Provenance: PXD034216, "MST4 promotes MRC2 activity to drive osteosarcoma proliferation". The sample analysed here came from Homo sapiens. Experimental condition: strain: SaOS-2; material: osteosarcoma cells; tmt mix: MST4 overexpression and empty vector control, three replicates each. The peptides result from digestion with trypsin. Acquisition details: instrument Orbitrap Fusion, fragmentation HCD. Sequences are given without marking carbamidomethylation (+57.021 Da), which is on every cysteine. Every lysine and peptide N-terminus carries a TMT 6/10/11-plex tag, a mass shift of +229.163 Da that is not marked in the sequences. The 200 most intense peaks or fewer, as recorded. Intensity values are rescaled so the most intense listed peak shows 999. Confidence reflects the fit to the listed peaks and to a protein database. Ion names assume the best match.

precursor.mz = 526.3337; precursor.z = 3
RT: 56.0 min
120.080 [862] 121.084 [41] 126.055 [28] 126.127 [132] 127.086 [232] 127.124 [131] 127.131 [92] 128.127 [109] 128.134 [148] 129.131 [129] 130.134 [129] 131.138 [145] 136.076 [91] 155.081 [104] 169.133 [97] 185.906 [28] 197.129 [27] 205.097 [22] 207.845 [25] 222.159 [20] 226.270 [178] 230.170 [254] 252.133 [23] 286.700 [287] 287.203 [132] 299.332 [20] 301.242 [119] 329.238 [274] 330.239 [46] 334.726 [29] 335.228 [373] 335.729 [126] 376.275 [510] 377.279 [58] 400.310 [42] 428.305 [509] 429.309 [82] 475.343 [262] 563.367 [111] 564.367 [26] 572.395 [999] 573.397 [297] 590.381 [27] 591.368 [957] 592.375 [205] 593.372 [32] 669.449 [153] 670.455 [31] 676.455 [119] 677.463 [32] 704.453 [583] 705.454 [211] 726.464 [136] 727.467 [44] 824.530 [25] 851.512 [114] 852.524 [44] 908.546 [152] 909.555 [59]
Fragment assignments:
376.275  y1 +K
475.343  y2 +V
572.395  y3 +P
286.700  y3^2
669.449  y4 +P
335.228  y4^2
726.464  y5 +G
329.238  b1 +V
428.305  b2 +V
591.368  b3 +Y
704.453  b4 +I
908.546  b6 +FG
301.242  a1
400.310  a2
676.455  a4
127.086  int(GP-CO)
155.081  int(GP)
169.133  int(PV-CO)
197.129  int(PV)
205.097  int(FG)
252.133  int(GPP)
120.080  F immonium
136.076  Y immonium
230.170  cleaved tag
126.127  reporter
127.124  reporter
127.131  reporter
128.127  reporter
128.134  reporter
129.131  reporter
130.134  reporter
131.138  reporter
121.084  F immonium M+1
287.203  y3^2 M+1
330.239  b1 M+1
335.729  y4^2 M+1
377.279  y1 M+1
429.309  b2 M+1
573.397  y3 M+1
592.375  b3 M+1
670.455  y4 M+1
677.463  a4 M+1
705.454  b4 M+1
727.467  y5 M+1
909.555  b6 M+1
Likeliest peptide: VVYIFGPPVK
Estimated probability: 99%
Modified residues: only the fixed ones
Calculated mass: 1575.9794 Da
Intensity explained: 93%
Bond coverage: 9 of 9
Protein match: GMP synthase [glutamine-hydrolyzing] (GMPS, P49915)
Residues: 560-569
Organism: Homo sapiens